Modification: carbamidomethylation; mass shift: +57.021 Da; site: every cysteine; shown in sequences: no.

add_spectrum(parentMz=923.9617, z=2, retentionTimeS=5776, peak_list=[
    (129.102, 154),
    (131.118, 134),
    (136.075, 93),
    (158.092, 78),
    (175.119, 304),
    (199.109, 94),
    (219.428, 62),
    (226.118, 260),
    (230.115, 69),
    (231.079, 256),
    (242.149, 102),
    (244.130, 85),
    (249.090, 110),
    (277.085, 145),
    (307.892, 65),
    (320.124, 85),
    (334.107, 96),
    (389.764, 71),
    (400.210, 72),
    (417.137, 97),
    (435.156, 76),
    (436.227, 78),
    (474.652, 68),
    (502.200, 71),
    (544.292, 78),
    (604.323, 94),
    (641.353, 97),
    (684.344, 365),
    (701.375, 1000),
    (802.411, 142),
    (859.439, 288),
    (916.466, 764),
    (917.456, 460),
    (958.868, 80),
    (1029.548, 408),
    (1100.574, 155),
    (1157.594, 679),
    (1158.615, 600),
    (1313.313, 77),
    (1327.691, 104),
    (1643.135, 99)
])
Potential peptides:
1) AATM[+15.9949]EGIGAIGGTPPAFNR [0.99]
Modified residues: oxidation on M4
Explained intensity: 71%
Bond coverage: 12 of 18
Protein's organism: Homo sapiens
Neutral mass: 1845.909 Da
Residues whose order the peaks leave open: A1-T3, M4-E5, G6-I7, P15-A16, F17-N18
Marked peaks: 175.119 y1, 436.227 y3, 604.323 y5, 701.375 y6, 802.411 y7, 859.439 y8, 916.466 y9, 1029.548 y10, 1100.574 y11, 1157.594 y12, 1327.691 y14, 244.130 b3, 158.092 y1-17, 684.344 y6-17, 226.118 b3-18, 502.200 b5-18, 199.109 internal-TP, 231.079 internal-TM[+15.9949]-18, 242.149 internal-IGA, 249.090 internal-TM[+15.9949], 277.085 internal-M[+15.9949]E, 320.124 internal-ATM[+15.9949], 334.107 internal-M[+15.9949]EG, 435.156 internal-TM[+15.9949]EG

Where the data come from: Sample source (organism): Homo sapiens. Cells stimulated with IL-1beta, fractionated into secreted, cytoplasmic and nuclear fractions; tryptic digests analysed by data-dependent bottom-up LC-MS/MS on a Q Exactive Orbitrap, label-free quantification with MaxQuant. Experimental condition: strain: HUVEC (primary human umbilical vein endothelial cells); material: endothelial cells; treatment: interleukin 1-beta; extract: nuclear protein fraction; method: label-free DDA, Q Exactive. Spectra were acquired by HCD fragmentation.